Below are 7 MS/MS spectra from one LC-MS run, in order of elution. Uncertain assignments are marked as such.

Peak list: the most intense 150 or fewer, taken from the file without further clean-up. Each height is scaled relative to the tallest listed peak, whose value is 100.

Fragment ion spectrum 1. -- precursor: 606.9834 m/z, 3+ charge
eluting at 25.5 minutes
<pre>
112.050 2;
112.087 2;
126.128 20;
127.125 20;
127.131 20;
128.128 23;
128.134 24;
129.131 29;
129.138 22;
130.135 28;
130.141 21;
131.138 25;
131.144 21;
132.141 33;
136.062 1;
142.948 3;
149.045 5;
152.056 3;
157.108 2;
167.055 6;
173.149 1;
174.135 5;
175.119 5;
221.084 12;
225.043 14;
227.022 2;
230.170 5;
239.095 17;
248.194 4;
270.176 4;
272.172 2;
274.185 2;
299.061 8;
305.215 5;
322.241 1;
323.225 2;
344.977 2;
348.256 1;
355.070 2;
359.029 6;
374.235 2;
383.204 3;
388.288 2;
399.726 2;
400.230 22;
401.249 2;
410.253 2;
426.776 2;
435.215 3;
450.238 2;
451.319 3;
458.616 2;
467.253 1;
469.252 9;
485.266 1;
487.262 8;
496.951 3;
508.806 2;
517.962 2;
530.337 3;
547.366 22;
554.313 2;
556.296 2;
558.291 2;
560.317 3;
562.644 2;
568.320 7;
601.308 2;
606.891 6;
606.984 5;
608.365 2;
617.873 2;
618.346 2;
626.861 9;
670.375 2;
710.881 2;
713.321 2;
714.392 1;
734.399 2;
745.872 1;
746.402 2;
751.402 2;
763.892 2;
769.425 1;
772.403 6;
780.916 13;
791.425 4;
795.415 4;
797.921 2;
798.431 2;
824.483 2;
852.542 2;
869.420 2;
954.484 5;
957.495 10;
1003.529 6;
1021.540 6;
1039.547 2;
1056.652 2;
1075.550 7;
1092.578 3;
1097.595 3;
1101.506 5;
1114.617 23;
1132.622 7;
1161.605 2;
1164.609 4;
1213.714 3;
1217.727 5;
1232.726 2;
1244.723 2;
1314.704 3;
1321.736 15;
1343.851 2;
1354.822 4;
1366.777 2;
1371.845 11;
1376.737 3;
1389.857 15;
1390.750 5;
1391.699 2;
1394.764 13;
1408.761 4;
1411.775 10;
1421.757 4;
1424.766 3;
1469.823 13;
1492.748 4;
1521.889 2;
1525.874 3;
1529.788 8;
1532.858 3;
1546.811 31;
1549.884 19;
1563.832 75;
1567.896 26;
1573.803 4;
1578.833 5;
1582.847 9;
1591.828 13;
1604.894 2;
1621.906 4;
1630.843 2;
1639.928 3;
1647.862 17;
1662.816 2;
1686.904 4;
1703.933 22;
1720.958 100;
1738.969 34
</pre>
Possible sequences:
  [TMTpro]-LEPM[Oxidation]ETERSPGPR, probability 90%
Calculated monoisotopic mass: 1817.9266 Da
Peak annotations: 132.141 -> reporter | 129.131 -> reporter | 130.135 -> reporter | 131.138 -> reporter | 128.134 -> reporter | 128.128 -> reporter | 129.138 -> reporter | 130.141 -> reporter | 131.144 -> reporter | 127.131 -> reporter | 126.128 -> reporter | 127.125 -> reporter | 1529.788 -> b11-H2O+ | 1021.540 -> b6+ | 1003.529 -> b6-H2O+ | 305.215 -> intact tag | 175.119 -> y1+ | 606.984 -> prec+++ | 791.425 -> b4+ | 112.087 -> Imm-R-NH3 | 601.308 -> prec-NH3+++ | 450.238 -> y8++ | 157.108 -> y1-H2O+ | 272.172 -> y2+ | 745.872 -> b10++

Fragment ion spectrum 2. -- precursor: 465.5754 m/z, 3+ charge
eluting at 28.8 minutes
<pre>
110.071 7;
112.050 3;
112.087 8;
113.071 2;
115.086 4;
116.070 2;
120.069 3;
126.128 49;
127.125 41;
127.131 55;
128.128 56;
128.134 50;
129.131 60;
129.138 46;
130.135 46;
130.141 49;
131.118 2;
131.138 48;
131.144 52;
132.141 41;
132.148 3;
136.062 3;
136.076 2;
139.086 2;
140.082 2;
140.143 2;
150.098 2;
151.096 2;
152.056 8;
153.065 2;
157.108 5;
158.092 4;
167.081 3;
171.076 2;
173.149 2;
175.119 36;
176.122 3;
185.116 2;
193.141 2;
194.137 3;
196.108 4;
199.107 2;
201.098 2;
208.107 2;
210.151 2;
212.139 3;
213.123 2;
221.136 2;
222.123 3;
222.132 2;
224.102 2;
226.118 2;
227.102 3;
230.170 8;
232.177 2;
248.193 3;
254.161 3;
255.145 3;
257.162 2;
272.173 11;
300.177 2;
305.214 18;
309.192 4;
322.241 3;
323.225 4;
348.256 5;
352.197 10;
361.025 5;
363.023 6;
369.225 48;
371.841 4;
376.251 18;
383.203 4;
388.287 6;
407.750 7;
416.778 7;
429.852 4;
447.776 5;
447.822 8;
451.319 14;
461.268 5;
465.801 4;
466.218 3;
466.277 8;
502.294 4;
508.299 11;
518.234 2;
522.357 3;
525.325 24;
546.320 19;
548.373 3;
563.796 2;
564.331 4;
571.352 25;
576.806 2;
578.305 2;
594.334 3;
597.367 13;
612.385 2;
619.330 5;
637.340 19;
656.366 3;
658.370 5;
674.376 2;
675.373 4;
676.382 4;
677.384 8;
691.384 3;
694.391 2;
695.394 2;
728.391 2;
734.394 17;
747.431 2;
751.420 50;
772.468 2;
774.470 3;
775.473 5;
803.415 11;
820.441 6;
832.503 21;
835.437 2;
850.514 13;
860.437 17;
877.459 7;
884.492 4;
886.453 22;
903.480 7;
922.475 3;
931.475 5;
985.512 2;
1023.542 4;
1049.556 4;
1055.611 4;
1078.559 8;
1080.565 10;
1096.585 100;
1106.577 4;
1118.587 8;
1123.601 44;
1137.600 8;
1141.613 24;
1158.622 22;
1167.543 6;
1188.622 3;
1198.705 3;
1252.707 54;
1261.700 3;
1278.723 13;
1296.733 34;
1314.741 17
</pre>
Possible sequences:
  [TMTpro]-ATS[Phospho]PERPPR, probability 95%
Calculated monoisotopic mass: 1393.7040 Da
Peak annotations: 129.131 -> reporter | 128.128 -> reporter | 127.131 -> reporter | 131.144 -> reporter | 128.134 -> reporter | 751.420 -> y6+ | 130.141 -> reporter | 126.128 -> reporter | 131.138 -> reporter | 369.225 -> y3+ | 130.135 -> reporter | 129.138 -> reporter | 132.141 -> reporter | 127.125 -> reporter | 175.119 -> y1+ | 525.325 -> y4+ | 637.340 -> y5-NH3+ | 546.320 -> b3-H3PO4+ | 305.214 -> intact tag | 376.251 -> b1+ | 734.394 -> y6-NH3+ | 508.299 -> y4-NH3+ | 272.173 -> y2+ | 352.197 -> y3-NH3+ | 112.087 -> Imm-R-NH3 | 820.441 -> y7-H3PO4+ | 348.256 -> a1+ | 157.108 -> y1-H2O+ | 158.092 -> y1-NH3+ | 383.203 -> int PER | 255.145 -> y2-NH3+ | 132.148 -> reporter | 176.122 -> y1+ 13C | 254.161 -> y2-H2O+ | 185.116 -> y3++

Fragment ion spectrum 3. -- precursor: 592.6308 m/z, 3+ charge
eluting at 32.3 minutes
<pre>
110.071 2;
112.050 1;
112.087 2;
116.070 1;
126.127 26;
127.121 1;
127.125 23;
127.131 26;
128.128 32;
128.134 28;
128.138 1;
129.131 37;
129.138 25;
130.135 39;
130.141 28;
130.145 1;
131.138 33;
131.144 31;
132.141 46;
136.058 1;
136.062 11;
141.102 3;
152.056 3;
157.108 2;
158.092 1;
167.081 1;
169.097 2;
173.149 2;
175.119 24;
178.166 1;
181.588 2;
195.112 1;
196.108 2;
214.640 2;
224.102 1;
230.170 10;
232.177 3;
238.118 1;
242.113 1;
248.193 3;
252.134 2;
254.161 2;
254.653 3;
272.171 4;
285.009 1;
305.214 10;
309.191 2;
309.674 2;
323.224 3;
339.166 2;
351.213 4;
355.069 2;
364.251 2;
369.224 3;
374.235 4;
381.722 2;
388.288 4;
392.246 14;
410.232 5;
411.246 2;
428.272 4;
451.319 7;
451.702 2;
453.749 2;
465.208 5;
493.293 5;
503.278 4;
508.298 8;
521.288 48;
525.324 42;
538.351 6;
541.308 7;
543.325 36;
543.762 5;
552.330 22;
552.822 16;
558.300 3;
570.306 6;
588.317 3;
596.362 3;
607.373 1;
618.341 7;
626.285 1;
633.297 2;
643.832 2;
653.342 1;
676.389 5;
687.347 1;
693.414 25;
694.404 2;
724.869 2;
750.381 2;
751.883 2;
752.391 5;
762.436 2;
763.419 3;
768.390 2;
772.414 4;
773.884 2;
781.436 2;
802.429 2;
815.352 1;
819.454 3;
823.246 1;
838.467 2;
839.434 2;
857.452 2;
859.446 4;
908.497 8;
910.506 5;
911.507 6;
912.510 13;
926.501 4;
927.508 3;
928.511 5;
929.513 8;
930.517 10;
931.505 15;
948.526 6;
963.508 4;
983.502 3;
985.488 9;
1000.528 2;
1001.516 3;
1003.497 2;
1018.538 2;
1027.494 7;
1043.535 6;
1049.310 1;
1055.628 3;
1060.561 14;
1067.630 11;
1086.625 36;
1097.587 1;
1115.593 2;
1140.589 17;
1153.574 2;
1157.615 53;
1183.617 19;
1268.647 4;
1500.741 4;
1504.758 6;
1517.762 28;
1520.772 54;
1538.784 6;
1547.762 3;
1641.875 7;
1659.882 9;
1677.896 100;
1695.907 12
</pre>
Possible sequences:
  [TMTpro]-SEPPGSGS[Phospho]PAPPRR, probability 98%
Calculated monoisotopic mass: 1774.8688 Da
Peak annotations: 1157.615 -> y12-H3PO4+ | 521.288 -> b2+ | 132.141 -> reporter | 525.324 -> y4+ | 130.135 -> reporter | 129.131 -> reporter | 131.138 -> reporter | 128.128 -> reporter | 131.144 -> reporter | 130.141 -> reporter | 128.134 -> reporter | 127.131 -> reporter | 126.127 -> reporter | 693.414 -> y6+ | 129.138 -> reporter | 175.119 -> y1+ | 127.125 -> reporter | 1060.561 -> y11-H3PO4+ | 392.246 -> b1+ | 305.214 -> intact tag | 985.488 -> b8-H3PO4+ | 508.298 -> y4-NH3+ | 618.341 -> b3+ | 676.389 -> y6-NH3+ | 410.232 -> y8-H3PO4++ | 493.293 -> a2+ | 752.391 -> b13-H3PO4++ | 772.414 -> b5+ | 503.278 -> b2-H2O+ | 963.508 -> y10-H3PO4+ | 351.213 -> int PPR | 859.446 -> b6+ | 428.272 -> y3+ | 254.653 -> y4-NH3++ | 596.362 -> y5+ | 819.454 -> y8-H3PO4+ | 453.749 -> y9-H3PO4++ | 411.246 -> y3-NH3+ | 643.832 -> y13-H3PO4++ | 364.251 -> a1+ | 381.722 -> y7-H3PO4++ | 112.087 -> Imm-R-NH3 | 1153.574 -> b10-H3PO4+ | 157.108 -> y1-H2O+ | 339.166 -> int PPGS | 214.640 -> y3++ | 252.134 -> int PPG | 762.436 -> y7-H3PO4+ | 158.092 -> y1-NH3+ | 127.121 -> reporter | 242.113 -> int PGS | 128.138 -> reporter | 130.145 -> reporter | 224.102 -> int PGS-H2O

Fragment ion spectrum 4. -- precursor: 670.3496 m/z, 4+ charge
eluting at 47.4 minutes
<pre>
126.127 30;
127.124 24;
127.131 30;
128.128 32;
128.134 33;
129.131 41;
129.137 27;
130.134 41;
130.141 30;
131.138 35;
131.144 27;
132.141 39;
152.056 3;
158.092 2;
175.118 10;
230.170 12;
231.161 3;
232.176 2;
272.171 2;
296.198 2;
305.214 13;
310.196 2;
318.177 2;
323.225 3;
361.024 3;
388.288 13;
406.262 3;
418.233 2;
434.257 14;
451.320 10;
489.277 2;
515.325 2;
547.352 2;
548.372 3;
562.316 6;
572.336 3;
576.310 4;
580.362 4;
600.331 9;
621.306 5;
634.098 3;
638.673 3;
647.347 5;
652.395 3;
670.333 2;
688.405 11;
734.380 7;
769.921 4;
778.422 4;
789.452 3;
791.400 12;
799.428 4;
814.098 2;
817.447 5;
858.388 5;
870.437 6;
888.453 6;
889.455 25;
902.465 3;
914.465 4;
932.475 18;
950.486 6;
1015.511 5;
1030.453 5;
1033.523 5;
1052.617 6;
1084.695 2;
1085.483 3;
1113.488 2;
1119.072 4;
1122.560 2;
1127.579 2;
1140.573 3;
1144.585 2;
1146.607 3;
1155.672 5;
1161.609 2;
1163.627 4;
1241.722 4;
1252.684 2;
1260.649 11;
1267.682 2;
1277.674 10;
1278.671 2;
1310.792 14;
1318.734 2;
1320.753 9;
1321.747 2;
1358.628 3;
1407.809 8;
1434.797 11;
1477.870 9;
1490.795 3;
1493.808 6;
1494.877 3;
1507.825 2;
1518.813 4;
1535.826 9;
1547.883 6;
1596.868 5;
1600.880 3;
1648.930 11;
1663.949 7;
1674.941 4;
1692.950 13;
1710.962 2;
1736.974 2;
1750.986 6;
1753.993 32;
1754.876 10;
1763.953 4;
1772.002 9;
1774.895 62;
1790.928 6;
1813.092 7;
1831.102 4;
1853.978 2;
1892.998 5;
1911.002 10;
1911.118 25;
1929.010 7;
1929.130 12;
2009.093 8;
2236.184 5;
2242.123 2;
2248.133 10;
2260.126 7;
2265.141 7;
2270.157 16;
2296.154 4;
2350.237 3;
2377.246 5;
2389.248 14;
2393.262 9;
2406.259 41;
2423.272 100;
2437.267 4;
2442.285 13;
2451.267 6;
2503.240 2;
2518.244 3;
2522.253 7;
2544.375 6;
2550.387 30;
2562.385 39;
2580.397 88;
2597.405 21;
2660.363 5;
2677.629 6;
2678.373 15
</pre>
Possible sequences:
  [TMTpro]-RASS[Phospho]EDTLNK[TMTpro]PGSASSGVAR, probability 60%
  [TMTpro]-RAS[Phospho]SEDTLNK[TMTpro]PGSASSGVAR, probability 40%
The site of the modification is ambiguous.
Peak annotations (best match): 130.134 -> reporter | 129.131 -> reporter | 132.141 -> reporter | 131.138 -> reporter | 128.134 -> reporter | 128.128 -> reporter | 126.127 -> reporter | 127.131 -> reporter | 130.141 -> reporter | 131.144 -> reporter | 129.137 -> reporter | 127.124 -> reporter | 932.475 -> b6-H3PO4+ | 2678.373 -> prec+ | 1692.950 -> b10-H3PO4+ | 305.214 -> intact tag | 791.400 -> y9+ | 1648.930 -> y14+ | 688.405 -> b4-H3PO4+ | 1260.649 -> b9-H3PO4+ | 1434.797 -> y12+ | 175.118 -> y1+ | 1320.753 -> y11+ | 734.380 -> y8+ | 2260.126 -> b16-NH3+ | 870.437 -> y10-H2O+ | 1790.928 -> b10+ | 1547.883 -> y13+ | 888.453 -> y10+ | 817.447 -> b5-H3PO4+ | 1030.453 -> b6+ | 1033.523 -> b7-H3PO4+ | 2236.184 -> b17-H3PO4+ | 1892.998 -> y16+ | 647.347 -> y7+ | 1763.953 -> y15+ | 576.310 -> y6+ | 1146.607 -> b8-H3PO4+ | 1358.628 -> b9+ | 231.161 -> b1++ | 489.277 -> y5+ | 515.325 -> b2-NH3+ | 310.196 -> b3++ | 1113.488 -> b7-H2O+ | 158.092 -> y1-NH3+ | 1321.747 -> y11+ 13C

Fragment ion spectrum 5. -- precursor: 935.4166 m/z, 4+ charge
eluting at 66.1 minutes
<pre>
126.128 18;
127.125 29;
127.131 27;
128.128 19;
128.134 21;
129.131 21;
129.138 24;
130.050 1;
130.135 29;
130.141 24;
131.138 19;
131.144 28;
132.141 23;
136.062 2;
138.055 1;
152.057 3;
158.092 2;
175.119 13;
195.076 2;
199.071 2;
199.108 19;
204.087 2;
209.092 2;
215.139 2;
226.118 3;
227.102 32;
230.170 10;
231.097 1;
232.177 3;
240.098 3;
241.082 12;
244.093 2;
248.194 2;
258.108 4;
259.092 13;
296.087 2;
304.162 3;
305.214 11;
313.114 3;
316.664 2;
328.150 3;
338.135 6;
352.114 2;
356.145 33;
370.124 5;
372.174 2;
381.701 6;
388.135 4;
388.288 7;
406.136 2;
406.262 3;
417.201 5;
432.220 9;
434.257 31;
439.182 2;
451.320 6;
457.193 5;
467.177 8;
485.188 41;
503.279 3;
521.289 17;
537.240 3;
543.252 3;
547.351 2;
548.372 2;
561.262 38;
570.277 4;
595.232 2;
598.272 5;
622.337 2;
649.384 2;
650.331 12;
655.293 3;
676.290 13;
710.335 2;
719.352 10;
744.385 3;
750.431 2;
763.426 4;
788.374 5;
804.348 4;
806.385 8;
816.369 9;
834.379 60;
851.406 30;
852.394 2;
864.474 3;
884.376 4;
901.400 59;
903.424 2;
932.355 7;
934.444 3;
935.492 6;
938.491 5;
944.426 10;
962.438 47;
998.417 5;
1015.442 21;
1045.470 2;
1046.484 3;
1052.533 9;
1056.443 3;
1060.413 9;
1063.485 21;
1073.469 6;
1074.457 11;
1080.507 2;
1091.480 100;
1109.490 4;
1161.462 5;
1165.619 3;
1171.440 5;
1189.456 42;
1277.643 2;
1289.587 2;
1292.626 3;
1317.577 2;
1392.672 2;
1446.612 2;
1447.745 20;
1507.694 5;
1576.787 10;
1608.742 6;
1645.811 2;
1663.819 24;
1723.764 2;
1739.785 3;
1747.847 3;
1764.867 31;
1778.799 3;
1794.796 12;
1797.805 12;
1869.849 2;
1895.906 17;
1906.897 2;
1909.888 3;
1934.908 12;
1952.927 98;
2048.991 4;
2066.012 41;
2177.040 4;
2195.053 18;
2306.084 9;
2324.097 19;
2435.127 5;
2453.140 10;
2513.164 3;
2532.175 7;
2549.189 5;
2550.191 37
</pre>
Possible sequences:
  [TMTpro]-ESES[Phospho]DQEPEEEIGMTSEK[TMTpro]NPQDEQER, probability 99%
Calculated monoisotopic mass: 3737.6384 Da
Peak annotations: 1091.480 -> b7-H3PO4+ | 1952.927 -> y14+ | 834.379 -> b5-H3PO4+ | 901.400 -> y7+ | 962.438 -> b6-H3PO4+ | 1189.456 -> b7+ | 2066.012 -> y15+ | 485.188 -> int EPEE | 561.262 -> y4+ | 2550.191 -> y19+ | 356.145 -> int EPE | 227.102 -> int EP | 1764.867 -> y12+ | 434.257 -> b1+ | 130.135 -> reporter | 127.125 -> reporter | 131.144 -> reporter | 127.131 -> reporter | 129.138 -> reporter | 130.141 -> reporter | 1663.819 -> y11+ | 132.141 -> reporter | 1015.442 -> y8+ | 128.134 -> reporter | 129.131 -> reporter | 1447.745 -> y9+ | 199.108 -> int EP-CO | 131.138 -> reporter | 2324.097 -> y17+ | 128.128 -> reporter | 126.128 -> reporter | 2195.053 -> y16+ | 521.289 -> b2+ | 1895.906 -> y13+ | 175.119 -> y1+ | 259.092 -> int EE | 676.290 -> y5+ | 650.331 -> b3+ | 1934.908 -> y14-H2O+ | 241.082 -> int EE-H2O | 305.214 -> intact tag | 2453.140 -> y18+ | 719.352 -> b4-H3PO4+ | 1576.787 -> y10+ | 2306.084 -> y17-H2O+ | 432.220 -> y3+ | 1060.413 -> b6+ | 2532.175 -> y19-H2O+ | 932.355 -> b5+ | 338.135 -> int EPE-H2O | 1161.462 -> a7+ | 598.272 -> int PEEEI | 1171.440 -> b7-H2O+ | 998.417 -> y8-NH3+ | 370.124 -> int EEE-H2O | 2435.127 -> y18-H2O+ | 2048.991 -> y15-NH3+ | 804.348 -> y6+ | 2177.040 -> y16-H2O+ | 388.135 -> int EEE | 884.376 -> y7-NH3+ | 258.108 -> int QE | 763.426 -> int SEK[TMTpro]N | 655.293 -> int PEEEIG | 304.162 -> y2+ | 503.279 -> b2-H2O+ | 1747.847 -> y12-NH3+ | 406.262 -> a1+ | 543.252 -> y4-H2O+ | 240.098 -> int QE-H2O | 226.118 -> int PQ | 209.092 -> int EP-H2O | 622.337 -> a3+ | 547.351 -> int K[TMTpro]N | 1317.577 -> b9-H3PO4+ | 372.174 -> int EEI | 750.431 -> int TSEK[TMTpro] | 244.093 -> int DQ | 1645.811 -> y11-H2O+ | 649.384 -> int SEK[TMTpro] | 158.092 -> y1-NH3+ | 1446.612 -> b10-H3PO4+ | 231.097 -> int EE-CO

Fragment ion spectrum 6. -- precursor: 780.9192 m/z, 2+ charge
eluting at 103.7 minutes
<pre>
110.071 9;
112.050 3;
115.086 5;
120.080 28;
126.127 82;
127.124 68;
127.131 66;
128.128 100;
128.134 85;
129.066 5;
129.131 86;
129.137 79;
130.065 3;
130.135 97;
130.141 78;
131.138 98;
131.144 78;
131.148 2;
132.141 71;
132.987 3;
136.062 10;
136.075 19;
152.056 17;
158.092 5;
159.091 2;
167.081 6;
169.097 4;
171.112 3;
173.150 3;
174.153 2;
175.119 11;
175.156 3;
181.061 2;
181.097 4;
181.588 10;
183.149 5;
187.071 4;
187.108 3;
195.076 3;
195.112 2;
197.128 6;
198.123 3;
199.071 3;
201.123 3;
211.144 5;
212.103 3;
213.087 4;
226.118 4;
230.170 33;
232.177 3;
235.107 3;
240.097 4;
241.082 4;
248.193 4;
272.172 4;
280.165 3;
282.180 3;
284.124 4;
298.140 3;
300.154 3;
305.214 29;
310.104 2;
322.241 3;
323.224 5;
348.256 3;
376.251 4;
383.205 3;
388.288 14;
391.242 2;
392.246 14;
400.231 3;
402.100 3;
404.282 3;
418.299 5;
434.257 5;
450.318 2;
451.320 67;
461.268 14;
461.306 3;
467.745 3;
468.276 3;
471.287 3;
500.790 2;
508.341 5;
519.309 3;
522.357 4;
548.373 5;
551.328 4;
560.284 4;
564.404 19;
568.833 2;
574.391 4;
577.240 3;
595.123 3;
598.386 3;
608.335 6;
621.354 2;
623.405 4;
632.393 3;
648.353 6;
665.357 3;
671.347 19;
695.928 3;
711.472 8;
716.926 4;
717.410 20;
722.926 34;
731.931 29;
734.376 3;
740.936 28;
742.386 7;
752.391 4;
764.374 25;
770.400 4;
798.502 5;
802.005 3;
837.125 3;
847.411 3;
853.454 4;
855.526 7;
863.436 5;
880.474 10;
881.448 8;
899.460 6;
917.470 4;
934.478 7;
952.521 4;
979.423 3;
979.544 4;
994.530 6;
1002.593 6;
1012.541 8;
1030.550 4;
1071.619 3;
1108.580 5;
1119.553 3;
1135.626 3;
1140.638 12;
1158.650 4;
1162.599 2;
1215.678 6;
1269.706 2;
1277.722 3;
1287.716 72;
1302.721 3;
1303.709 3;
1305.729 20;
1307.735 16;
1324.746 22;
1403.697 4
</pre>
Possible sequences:
  [TMTpro]-SS[Phospho]FGSFLK[TMTpro], probability 98%
Calculated monoisotopic mass: 1559.8246 Da
Peak annotations: 128.128 -> reporter | 131.138 -> reporter | 130.135 -> reporter | 129.131 -> reporter | 128.134 -> reporter | 126.127 -> reporter | 129.137 -> reporter | 130.141 -> reporter | 131.144 -> reporter | 132.141 -> reporter | 127.124 -> reporter | 451.320 -> y1+ | 127.131 -> reporter | 305.214 -> intact tag | 731.931 -> prec-H3PO4++ | 120.080 -> Imm-F | 564.404 -> y2+ | 461.268 -> b2-H3PO4+ | 392.246 -> b1+ | 711.472 -> y3+ | 1012.541 -> b7-H3PO4+ | 855.526 -> y5+ | 899.460 -> b6-H3PO4+ | 1002.593 -> y6+ | 608.335 -> b3-H3PO4+ | 798.502 -> y4+ | 752.391 -> b5-H3PO4+ | 665.357 -> b4-H3PO4+ | 979.423 -> b6-H2O+ | 1071.619 -> y7-H3PO4+ | 131.148 -> reporter | 391.242 -> y4-NH3++

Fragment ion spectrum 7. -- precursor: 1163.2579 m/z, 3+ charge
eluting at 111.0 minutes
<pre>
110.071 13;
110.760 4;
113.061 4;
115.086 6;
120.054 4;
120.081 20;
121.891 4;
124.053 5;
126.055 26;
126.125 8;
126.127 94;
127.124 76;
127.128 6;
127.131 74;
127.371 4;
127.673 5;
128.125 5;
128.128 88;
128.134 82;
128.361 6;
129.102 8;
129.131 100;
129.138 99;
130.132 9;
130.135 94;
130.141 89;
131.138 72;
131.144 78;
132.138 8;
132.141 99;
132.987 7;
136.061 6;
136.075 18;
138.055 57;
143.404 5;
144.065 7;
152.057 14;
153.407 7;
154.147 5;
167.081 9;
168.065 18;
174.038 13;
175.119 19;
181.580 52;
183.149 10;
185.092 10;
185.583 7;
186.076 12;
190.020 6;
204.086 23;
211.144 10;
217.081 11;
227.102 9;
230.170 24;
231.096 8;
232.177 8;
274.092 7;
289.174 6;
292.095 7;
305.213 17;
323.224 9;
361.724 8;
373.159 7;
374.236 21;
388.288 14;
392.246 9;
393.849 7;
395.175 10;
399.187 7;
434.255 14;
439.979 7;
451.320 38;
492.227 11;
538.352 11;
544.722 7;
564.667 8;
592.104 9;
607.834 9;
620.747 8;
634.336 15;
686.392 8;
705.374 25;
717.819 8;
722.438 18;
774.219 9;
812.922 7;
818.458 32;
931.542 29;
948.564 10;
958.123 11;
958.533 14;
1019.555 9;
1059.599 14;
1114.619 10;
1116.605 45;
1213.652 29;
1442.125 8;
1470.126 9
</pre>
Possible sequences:
  [TMTpro]-EAEALLQSM[Oxidation]GLTTDSPIVPPPMS[Phospho]PSSK[TMTpro], probability 90%
Calculated monoisotopic mass: 3486.7524 Da
Peak annotations: 129.131 -> reporter | 129.138 -> reporter | 132.141 -> reporter | 130.135 -> reporter | 126.127 -> reporter | 130.141 -> reporter | 128.128 -> reporter | 128.134 -> reporter | 131.144 -> reporter | 127.124 -> reporter | 127.131 -> reporter | 131.138 -> reporter | 1116.605 -> y8-H3PO4+ | 451.320 -> y1+ | 818.458 -> b5+ | 931.542 -> b6+ | 1213.652 -> y9-H3PO4+ | 705.374 -> b4+ | 722.438 -> y4+ | 305.213 -> intact tag | 634.336 -> b3+ | 1059.599 -> b7+ | 434.255 -> b1+ | 538.352 -> y2+ | 130.132 -> reporter | 1019.555 -> y7-H3PO4+ | 126.125 -> reporter | 361.724 -> y4++ | 132.138 -> reporter | 292.095 -> int SM[Oxidation]G | 127.128 -> reporter | 128.125 -> reporter

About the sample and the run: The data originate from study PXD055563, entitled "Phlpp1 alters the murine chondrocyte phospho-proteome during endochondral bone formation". The biological material was derived from Mus musculus. Experimental condition: material: chondrocytes; extract: phosphopeptide enriched (Fe-NTA); fraction: 09. Proteins were cut into peptides with trypsin. Spectrometer: Orbitrap Fusion Lumos.